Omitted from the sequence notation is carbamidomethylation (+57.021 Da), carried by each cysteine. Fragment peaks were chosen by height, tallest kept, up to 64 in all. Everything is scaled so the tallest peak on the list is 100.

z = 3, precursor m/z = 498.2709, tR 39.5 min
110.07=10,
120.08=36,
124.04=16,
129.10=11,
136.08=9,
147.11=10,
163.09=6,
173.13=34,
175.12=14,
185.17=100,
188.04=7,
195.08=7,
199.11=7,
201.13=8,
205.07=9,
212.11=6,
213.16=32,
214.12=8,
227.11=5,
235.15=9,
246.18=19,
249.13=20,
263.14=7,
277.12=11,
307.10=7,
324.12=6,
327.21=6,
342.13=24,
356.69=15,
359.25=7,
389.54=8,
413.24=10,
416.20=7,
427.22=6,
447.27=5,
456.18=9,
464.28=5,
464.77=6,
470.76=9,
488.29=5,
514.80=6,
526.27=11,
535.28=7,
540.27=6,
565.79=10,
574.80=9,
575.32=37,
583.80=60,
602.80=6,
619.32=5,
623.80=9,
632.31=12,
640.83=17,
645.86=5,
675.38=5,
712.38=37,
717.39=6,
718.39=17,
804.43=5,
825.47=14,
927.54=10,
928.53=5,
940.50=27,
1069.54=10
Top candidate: LVNPEDIHSEAIR (0.99)
Mods: none; Elemental formula: C64H105N19O22; Explained intensity: 59%; Protein: ATP-dependent protease ATPase subunit HslU (hslU, A0AAW9K418); Position in protein: 262-274; Order not fixed by the main ion series: L1-V2, A11-I12
Interpreted peaks:
a2+ 185.17
y10++ 583.80
y6+ 712.38
y5+ 575.32
b2+ 213.16
y8+ 940.50
int PED 342.13
y11++ 640.83
y6++ 356.69
y7+ 825.47
y1+ 175.12
y11-NH3++ 632.31
y9-H2O++ 526.27
y9+ 1069.54
immonium H 110.07
y7++ 413.24
y10-H2O++ 574.80
y8++ 470.76
int VN 214.12
y10+++ 389.54
y9++ 535.28
int PE-CO 199.11
y3+ 359.25
int NP 212.11
b3+ 327.21
int PED-H2O 324.12
y4+ 488.29
int PE 227.11

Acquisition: Sample conditions: material: bacterial cells; medium: meat simulation medium; time: exponential growth phase. The enzyme used for digestion was trypsin. Spectra were recorded on Q Exactive HF-X using HCD fragmentation.